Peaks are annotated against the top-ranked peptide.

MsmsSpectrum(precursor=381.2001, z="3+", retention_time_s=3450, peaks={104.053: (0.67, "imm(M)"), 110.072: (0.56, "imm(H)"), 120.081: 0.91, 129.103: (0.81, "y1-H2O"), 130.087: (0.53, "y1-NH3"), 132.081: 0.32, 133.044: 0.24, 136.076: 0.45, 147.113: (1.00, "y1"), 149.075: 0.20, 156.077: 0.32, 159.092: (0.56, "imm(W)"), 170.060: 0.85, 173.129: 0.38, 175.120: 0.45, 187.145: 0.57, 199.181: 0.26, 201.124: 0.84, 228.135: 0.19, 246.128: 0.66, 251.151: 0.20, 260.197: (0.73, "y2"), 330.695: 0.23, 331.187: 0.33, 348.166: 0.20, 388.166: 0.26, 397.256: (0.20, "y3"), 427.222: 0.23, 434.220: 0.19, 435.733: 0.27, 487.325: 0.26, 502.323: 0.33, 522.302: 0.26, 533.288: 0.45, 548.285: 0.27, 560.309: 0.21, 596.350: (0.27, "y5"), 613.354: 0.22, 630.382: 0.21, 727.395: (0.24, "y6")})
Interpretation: WVEMAQHLK (confidence 99%)
Mods: none; Chemical formula: C52H80N14O13S; Calculated monoisotopic mass: 1140.5750 Da; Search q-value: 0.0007; Neutral mass: 1140.578 Da; Order not fixed by the main ion series: W1-E3, A5-Q6

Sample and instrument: Protein cleavage by trypsin. Fragmentation method: HCD.